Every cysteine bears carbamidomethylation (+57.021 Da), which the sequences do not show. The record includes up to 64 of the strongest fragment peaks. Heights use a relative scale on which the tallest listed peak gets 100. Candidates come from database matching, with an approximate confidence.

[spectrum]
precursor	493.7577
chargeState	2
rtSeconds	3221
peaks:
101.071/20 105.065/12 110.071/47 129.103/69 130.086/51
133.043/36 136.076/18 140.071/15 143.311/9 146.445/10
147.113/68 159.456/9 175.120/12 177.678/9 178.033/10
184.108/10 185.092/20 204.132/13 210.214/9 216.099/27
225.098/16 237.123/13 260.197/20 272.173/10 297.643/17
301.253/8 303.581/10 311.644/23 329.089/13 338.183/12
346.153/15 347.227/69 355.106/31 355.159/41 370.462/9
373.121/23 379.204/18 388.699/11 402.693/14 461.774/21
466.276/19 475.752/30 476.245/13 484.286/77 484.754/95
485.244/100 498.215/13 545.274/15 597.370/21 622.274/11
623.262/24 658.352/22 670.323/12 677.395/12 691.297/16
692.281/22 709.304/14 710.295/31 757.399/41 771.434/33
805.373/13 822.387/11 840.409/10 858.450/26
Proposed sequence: QTCIHSLK [very strong, 99%]
Formula: C41H71N13O13S; Theoretical neutral mass: 985.5015 Da; Matched intensity: 65%; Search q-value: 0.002; Source protein: Large ribosomal subunit protein mL57 (MRPL15, P36523); Position in protein: 118-125; Precursor neutral mass: 985.501 Da
Assigned peaks: a1 at 101.071, imm H at 110.071, y1-H2O at 129.103, y1-NH3 at 130.086, imm C(cam) at 133.043, y1 at 147.113, internal-HS at 225.098, y2 at 260.197, b5-H2O 2+ at 311.644, internal-IHS at 338.183, y3 at 347.227, b6-H2O 2+ at 355.159, b3-NH3 at 373.121, y6 2+ at 379.204, y4-H2O at 466.276, y4 at 484.286, precursor-H2O 2+ at 484.754, precursor-NH3 2+ at 485.244, internal-CIHS at 498.215, y5 at 597.370, b5-H2O at 622.274, b5-NH3 at 623.262, b6-H2O at 709.304, b6-NH3 at 710.295, y6 at 757.399, b7-H2O at 822.387, b7 at 840.409, y7 at 858.450

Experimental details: Material from Saccharomyces cerevisiae was analysed. Experimental condition: material: mitochondria. The digestion used trypsin. Acquisition instrument: Orbitrap Exploris 480.